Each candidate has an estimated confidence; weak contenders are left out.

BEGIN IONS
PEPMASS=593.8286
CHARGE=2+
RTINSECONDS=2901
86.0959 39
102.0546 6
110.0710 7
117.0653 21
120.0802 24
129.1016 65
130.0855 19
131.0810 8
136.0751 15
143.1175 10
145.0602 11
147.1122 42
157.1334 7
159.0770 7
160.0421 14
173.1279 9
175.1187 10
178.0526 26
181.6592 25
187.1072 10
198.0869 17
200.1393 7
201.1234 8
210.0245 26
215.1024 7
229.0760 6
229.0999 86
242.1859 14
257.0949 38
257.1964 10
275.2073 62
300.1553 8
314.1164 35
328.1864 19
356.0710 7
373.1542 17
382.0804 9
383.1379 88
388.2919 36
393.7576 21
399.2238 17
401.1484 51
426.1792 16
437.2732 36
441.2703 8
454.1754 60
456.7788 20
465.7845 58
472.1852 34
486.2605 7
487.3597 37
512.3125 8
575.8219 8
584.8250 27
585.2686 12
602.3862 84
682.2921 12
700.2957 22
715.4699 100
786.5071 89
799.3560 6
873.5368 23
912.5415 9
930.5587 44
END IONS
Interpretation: C[Pyro-carbamidomethyl]LGSALDVIKK, probability 75%
Peak annotations:
y6: 715.47
y7: 786.51
b4-H2O: 383.14
a2: 229.10
y5: 602.39
y1-H2O: 129.10
y2: 275.21
b5-H2O: 454.18
y9^2+: 465.78
b4: 401.15
y9: 930.56
y1: 147.11
imm. L/I: 86.10
b2: 257.09
y4: 487.36
y3: 388.29
y8^2+: 437.27
b3: 314.12
b5: 472.19
precursor-H2O^2+: 584.83
y8: 873.54
b7: 700.30
y7^2+: 393.76
GS-CO internal: 117.07
y9-H2O^2+: 456.78
y1-NH3: 130.09
LDV internal: 328.19
ALDV internal: 399.22
a4: 373.15
IK internal: 242.19
b7-H2O: 682.29
b6: 585.27
GS internal: 145.06
y2-H2O: 257.20
DV-CO internal: 187.11
y9-H2O: 912.54
LDVI internal: 441.27
SA-CO internal: 131.08
ALD internal: 300.16
SA internal: 159.08
DV internal: 215.10

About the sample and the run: The sample was prepared from Mus musculus. Recorded for this sample: material: keratinocytes; genotype: Cre-inducible TurboID-MAP3K1 transgenic. The peptides come from proteins digested with trypsin. The measurements used Orbitrap Eclipse as the mass spectrometer and HCD for fragmentation.